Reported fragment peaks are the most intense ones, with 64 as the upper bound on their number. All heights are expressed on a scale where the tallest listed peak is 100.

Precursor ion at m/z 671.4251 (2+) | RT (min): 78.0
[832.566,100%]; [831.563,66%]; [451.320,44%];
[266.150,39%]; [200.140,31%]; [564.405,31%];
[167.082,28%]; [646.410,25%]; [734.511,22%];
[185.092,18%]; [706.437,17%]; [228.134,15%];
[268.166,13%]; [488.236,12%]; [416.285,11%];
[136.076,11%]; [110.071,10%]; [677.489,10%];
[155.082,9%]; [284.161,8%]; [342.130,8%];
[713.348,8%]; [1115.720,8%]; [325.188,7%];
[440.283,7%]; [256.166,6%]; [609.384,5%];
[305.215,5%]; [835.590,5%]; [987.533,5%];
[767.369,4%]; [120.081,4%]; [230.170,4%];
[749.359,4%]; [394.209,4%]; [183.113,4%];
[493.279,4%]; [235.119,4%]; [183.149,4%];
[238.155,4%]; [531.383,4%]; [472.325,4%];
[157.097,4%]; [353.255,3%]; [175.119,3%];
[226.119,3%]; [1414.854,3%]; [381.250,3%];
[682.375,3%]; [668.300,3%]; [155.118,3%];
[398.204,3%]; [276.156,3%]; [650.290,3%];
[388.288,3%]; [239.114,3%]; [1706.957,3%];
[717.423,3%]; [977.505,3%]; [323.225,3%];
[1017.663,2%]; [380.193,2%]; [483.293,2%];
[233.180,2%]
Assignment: NLPSVPGLLK[+304.2071], probability 0.99
Mods: a TMTpro tag on K10 | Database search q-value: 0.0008 | Protein: Amine oxidase [flavin-containing] A (Maoa, P21396) | Position in protein: 494-503 | Organism: Rattus norvegicus
Fragment matches: 831.56 = y(5); 451.32 = y(1); 266.15 = PSV-H2O internal; 200.14 = a(2); 564.41 = y(2); 734.51 = y(4); 228.13 = b(2); 268.17 = PGL internal; 416.29 = y(5)++; 677.49 = y(3); 284.16 = PSV internal; 325.19 = b(3); 305.22 = tag ion; 394.21 = b(4)-H2O; 493.28 = b(5)-H2O; 381.25 = PGLL internal; 1017.66 = y(7)

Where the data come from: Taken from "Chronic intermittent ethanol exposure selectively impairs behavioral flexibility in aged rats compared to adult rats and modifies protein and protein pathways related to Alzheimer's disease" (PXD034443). Organism(s): Rattus norvegicus. The sample: material: hippocampus; time: young adult (8 weeks old at start); tmt mix: ethanol gavage and water gavage rats; fraction: 10. For digestion, trypsin was used. Mass spectrometer used: Q Exactive HF.